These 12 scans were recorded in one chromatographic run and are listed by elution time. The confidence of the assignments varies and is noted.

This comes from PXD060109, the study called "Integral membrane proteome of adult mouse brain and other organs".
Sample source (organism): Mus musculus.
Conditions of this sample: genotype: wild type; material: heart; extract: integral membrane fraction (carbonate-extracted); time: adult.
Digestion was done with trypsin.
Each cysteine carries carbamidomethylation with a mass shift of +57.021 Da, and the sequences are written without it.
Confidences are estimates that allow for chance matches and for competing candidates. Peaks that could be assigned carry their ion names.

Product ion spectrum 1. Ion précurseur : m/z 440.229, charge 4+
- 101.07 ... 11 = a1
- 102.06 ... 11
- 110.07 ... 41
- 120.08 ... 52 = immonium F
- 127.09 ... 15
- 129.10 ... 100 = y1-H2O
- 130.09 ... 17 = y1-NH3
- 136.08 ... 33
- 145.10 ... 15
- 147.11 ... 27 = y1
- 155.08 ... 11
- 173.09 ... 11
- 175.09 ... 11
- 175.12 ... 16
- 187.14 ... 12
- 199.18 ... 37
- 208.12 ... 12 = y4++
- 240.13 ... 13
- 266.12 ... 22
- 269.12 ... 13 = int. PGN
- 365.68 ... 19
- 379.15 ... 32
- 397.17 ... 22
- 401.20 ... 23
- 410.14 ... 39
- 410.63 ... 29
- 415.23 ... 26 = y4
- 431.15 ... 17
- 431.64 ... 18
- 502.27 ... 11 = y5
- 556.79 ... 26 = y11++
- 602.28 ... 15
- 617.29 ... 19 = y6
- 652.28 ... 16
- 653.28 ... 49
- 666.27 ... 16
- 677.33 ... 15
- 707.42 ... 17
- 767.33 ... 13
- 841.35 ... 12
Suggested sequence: QNFQKPGNVKN[Deamidated]SPGNK 85%
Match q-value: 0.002
Protein match: MICOS complex subunit Mic26 (Apoo, Q9DCZ4)
Residues: 183-198
Precursor neutral mass: 1756.887 Da

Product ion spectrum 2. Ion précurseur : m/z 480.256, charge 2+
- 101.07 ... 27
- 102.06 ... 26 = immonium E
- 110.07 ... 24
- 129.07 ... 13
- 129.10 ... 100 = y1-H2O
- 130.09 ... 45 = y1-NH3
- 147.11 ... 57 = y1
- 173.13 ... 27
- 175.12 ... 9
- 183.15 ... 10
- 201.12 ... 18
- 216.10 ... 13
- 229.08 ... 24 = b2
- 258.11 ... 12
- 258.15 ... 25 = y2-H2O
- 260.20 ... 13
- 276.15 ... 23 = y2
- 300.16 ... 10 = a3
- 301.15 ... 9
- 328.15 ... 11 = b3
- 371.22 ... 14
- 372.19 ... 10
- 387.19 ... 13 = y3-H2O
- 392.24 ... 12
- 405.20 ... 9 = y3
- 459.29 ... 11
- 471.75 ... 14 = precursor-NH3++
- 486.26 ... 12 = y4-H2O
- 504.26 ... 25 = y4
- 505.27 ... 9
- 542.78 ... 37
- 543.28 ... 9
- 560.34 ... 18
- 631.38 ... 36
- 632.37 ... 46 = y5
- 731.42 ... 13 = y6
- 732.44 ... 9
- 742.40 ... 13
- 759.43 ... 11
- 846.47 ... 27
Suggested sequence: [Formyl]-EAVKVEEK 90%
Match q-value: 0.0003
Protein match: Protein 4.1 (Epb41, P48193)
Residues: 584-591
Precursor neutral mass: 958.497 Da

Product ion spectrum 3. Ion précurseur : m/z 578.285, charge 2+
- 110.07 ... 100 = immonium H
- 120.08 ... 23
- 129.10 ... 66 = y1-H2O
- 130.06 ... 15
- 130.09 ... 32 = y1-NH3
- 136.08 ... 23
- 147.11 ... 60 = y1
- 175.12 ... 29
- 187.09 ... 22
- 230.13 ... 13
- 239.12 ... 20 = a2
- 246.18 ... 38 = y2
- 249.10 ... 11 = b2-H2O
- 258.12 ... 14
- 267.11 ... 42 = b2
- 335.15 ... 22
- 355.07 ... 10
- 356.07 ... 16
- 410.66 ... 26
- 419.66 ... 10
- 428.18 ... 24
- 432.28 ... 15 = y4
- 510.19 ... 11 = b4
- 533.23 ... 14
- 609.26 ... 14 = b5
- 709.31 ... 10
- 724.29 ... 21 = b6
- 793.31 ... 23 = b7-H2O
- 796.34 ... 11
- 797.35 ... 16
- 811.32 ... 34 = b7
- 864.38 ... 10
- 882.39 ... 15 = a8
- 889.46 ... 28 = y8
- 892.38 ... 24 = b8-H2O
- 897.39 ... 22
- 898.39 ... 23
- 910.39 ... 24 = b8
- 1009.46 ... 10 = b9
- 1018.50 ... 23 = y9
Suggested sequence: HES[Formyl]QVDSVVK 90%
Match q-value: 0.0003
Protein match: Receptor expression-enhancing protein 5 (Reep5, Q60870)
Residues: 144-153
Precursor neutral mass: 1154.555 Da

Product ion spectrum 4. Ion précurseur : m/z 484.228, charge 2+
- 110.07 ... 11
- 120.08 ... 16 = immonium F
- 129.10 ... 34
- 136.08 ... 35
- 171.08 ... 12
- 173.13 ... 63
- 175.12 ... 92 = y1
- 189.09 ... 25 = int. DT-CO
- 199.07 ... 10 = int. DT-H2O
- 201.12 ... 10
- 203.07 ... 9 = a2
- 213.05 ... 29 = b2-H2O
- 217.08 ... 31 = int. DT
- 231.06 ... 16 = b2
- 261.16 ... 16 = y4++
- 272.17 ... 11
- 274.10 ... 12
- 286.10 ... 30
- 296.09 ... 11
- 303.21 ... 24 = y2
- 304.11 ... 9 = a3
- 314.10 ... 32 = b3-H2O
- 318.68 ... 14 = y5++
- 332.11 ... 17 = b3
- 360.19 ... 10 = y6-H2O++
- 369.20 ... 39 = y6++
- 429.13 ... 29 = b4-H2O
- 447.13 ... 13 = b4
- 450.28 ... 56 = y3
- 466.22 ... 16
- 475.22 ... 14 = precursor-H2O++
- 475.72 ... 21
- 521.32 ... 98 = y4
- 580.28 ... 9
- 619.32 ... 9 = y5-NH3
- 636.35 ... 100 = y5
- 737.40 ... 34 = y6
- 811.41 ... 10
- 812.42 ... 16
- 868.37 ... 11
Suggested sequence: [Formyl]-SDTDAFKR 90%
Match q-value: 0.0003
Protein match: Carnitine O-palmitoyltransferase 2, mitochondrial (Cpt2, P52825)
Residues: 183-190
Precursor neutral mass: 966.441 Da

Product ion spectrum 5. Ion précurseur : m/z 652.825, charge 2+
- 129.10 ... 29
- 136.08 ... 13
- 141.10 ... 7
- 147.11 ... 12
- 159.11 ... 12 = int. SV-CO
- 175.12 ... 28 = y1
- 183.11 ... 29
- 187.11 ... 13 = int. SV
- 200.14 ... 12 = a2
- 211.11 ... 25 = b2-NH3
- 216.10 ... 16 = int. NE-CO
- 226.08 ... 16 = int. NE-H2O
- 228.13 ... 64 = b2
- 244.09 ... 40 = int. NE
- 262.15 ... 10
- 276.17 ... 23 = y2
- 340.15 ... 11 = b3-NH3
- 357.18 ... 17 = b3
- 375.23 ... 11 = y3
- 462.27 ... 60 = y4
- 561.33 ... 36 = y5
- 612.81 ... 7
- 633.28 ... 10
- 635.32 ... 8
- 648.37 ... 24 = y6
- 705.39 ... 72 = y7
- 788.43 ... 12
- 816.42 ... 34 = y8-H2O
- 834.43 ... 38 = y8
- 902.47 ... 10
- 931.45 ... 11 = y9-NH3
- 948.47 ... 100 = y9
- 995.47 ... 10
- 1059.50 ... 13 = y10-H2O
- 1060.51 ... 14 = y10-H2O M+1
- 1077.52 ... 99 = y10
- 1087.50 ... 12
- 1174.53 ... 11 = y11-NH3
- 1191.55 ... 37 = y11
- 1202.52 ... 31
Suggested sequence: INENT[Formyl]GSVSVTR 90%
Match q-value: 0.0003
Precursor neutral mass: 1303.635 Da

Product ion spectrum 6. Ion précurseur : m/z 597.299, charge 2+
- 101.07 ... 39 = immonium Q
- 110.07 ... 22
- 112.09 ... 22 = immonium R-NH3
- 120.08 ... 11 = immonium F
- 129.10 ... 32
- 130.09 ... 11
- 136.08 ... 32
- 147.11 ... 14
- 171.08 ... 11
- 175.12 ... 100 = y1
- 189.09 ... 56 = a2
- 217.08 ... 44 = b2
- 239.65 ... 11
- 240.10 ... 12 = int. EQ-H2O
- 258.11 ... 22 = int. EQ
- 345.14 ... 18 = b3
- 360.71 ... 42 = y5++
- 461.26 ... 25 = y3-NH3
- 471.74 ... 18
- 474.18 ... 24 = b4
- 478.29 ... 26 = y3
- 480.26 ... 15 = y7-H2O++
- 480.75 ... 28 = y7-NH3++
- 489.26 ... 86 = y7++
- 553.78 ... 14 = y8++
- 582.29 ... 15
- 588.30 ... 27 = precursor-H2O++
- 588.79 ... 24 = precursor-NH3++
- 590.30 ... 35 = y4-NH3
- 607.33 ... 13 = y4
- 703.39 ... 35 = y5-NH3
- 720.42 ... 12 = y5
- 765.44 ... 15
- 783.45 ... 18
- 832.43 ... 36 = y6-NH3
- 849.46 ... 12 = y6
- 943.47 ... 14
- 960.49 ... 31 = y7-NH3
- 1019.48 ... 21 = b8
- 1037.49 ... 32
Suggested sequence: SEQELEFRR 99%
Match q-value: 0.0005
Protein match: MICOS complex subunit Mic60 (Immt, Q8CAQ8)
Residues: 517-525
Precursor neutral mass: 1192.583 Da

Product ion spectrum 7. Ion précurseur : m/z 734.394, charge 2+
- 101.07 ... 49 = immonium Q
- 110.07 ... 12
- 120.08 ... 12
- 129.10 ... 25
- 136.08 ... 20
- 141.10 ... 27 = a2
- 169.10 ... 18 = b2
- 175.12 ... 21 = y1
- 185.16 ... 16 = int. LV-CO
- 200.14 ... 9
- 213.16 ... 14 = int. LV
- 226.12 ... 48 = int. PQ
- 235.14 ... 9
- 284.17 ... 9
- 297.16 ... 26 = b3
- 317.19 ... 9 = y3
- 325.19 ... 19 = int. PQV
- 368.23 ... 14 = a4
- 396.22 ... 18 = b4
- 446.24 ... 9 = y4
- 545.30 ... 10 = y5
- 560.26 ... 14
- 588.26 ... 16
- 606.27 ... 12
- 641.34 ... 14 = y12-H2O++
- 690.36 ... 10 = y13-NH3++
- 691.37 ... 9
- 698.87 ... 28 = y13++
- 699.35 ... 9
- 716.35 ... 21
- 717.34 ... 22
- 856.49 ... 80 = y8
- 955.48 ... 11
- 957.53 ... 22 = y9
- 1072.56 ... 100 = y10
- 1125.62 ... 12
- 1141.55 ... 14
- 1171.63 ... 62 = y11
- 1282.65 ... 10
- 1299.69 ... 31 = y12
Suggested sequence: APQVS[Formyl]TPTLVEAAR 90%
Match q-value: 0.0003
Protein match: Albumin (Alb, P07724)
Residues: 439-452
Precursor neutral mass: 1466.773 Da

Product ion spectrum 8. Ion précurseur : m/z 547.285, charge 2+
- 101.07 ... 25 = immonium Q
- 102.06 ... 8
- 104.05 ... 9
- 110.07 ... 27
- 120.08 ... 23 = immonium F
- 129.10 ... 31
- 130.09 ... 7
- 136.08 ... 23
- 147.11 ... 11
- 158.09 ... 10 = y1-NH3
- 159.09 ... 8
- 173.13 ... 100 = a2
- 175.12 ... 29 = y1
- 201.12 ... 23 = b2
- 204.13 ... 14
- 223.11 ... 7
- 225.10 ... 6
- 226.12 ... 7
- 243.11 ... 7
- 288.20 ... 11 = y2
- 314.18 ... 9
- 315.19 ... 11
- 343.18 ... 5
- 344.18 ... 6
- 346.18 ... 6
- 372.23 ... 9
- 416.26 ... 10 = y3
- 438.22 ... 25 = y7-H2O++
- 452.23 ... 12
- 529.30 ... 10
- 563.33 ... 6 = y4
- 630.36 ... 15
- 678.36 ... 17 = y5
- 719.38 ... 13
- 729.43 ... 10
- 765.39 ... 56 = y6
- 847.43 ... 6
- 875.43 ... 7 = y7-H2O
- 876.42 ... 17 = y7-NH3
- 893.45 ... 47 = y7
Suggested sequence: SLQSS[Formyl]FQLR 90%
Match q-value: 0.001
Protein match: Sarcolemmal membrane-associated protein (Slmap, Q3URD3)
Residues: 649-657
Precursor neutral mass: 1092.555 Da

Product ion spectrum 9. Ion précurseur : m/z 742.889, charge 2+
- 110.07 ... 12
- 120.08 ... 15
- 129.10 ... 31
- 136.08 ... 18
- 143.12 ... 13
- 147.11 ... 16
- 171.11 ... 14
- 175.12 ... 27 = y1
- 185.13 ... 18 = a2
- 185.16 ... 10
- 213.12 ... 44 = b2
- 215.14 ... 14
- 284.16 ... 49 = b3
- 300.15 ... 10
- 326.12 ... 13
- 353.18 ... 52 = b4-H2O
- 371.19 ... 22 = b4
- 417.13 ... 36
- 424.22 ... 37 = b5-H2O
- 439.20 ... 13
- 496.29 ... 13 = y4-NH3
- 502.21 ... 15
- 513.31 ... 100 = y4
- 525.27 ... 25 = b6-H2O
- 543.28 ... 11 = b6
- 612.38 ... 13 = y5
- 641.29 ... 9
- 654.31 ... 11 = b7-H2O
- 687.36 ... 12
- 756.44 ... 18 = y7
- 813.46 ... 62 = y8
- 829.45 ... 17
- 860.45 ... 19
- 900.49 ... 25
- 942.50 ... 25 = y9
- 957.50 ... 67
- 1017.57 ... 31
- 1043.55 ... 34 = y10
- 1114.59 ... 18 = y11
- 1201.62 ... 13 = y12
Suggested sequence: [Formyl]-AIASATEGGSVPQIR 90%
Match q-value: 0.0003
Protein match: Apoptosis-inducing factor 1, mitochondrial (Aifm1, Q9Z0X1)
Residues: 112-126
Precursor neutral mass: 1483.763 Da

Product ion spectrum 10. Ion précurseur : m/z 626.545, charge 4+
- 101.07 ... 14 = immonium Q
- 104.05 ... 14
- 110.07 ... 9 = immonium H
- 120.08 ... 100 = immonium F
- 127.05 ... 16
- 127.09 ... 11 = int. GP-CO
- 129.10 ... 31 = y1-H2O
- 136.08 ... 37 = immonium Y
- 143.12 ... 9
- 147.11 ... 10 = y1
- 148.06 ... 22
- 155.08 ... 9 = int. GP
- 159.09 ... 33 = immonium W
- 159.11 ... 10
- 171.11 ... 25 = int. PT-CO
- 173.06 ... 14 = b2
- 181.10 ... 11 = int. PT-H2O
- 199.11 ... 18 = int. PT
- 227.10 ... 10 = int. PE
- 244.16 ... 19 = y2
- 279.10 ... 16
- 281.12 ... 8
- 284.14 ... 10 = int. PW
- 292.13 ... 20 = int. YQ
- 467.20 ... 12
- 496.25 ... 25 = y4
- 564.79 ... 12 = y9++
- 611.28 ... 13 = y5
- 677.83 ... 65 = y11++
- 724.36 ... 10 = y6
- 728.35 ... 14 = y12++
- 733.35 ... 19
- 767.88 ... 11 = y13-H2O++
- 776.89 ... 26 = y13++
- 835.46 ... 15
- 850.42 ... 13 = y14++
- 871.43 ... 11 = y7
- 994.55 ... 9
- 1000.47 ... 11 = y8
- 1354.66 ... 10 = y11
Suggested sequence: GDGPWYQFPTPEKEFIDHS[Formyl]PK 90%
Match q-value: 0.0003
Protein match: NADH dehydrogenase [ubiquinone] 1 beta subcomplex subunit 5, mitochondrial (Ndufb5, Q9CQH3)
Residues: 164-184
Precursor neutral mass: 2502.151 Da

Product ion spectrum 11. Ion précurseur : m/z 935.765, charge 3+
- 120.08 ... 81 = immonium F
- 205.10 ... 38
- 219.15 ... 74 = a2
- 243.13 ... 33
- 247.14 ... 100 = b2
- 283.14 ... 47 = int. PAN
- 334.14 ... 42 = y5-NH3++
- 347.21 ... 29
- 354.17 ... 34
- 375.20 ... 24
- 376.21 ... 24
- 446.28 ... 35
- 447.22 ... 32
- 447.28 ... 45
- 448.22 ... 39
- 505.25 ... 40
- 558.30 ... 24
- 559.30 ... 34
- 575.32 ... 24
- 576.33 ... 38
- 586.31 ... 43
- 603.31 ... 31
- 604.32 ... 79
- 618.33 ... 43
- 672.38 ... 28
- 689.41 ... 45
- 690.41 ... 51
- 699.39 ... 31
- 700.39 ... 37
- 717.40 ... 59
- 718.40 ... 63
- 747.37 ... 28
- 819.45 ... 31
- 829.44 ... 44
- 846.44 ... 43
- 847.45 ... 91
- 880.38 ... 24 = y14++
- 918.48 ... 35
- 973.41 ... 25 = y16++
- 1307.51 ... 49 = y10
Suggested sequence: FVLPANAFAS[Formyl]PLQNPDNHCFCTEK 40%
Precursor neutral mass: 2804.273 Da

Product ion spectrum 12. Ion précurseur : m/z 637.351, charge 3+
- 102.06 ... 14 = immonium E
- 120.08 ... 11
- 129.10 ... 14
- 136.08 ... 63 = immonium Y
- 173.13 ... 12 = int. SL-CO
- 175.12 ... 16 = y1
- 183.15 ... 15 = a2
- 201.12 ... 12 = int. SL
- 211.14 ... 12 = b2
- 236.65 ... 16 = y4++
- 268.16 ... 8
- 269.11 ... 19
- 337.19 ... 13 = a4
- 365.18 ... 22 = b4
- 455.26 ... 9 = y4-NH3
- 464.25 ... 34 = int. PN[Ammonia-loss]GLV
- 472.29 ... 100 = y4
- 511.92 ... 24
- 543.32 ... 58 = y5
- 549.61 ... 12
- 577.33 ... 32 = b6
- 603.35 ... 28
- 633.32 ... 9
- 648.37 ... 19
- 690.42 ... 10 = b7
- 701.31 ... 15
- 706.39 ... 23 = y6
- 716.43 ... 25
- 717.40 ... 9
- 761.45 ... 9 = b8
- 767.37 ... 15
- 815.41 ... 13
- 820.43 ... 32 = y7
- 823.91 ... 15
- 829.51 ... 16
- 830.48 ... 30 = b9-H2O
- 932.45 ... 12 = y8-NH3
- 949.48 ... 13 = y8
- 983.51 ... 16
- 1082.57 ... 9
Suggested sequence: LPN[Ammonia-loss]GLVIASLENYAPLSR 70%
Precursor neutral mass: 1909.031 Da